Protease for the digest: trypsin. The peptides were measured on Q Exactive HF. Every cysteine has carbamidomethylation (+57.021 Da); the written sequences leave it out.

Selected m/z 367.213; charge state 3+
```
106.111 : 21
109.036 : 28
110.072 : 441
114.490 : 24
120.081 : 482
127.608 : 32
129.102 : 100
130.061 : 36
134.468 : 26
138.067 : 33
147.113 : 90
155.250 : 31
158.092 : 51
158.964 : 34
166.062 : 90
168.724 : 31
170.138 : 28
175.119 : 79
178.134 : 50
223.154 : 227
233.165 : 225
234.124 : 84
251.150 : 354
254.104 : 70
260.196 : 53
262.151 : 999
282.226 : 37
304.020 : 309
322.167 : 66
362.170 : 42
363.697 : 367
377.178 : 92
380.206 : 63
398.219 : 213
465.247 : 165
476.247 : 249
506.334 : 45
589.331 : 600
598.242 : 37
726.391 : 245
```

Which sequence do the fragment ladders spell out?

Precursor record: m/z 367.213 | charge 3+ | neutral mass 1098.617 Da.

y series read C-terminus first; origin at water plus a proton (19.018):
y1 175.119: +156.101 = R
y2 262.151: +87.032 = S
y3 377.178: +115.027 = D
y4 476.247: +99.069 = V
y5 589.331: +113.084 = L/I
y6 726.391: +137.060 = H
Delta mass, final y ion to intact peptide (MH+): 373.23 = a stretch of undetermined residues

So far the sequence reads [373.23 Da]HLVDSR, with masses in place of the unread parts. Mass does not tell L from I, so L stands for either.

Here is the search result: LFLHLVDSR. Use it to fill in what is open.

373.23: LFL, 373.237 by calculation
The whole peptide comes to 1098.619 Da, against 1098.617 measured.

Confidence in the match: 99%
Explained peaks:
imm(H)	110.072
imm(F)	120.081
y1-NH3	158.092
y1	175.119
internal LH-CO	223.154
a2	233.165
internal LH	251.150
y2	262.151
y6^2	363.697
y3	377.178
internal FLH	398.219
internal HLVD	465.247
y4	476.247
y5	589.331
y6	726.391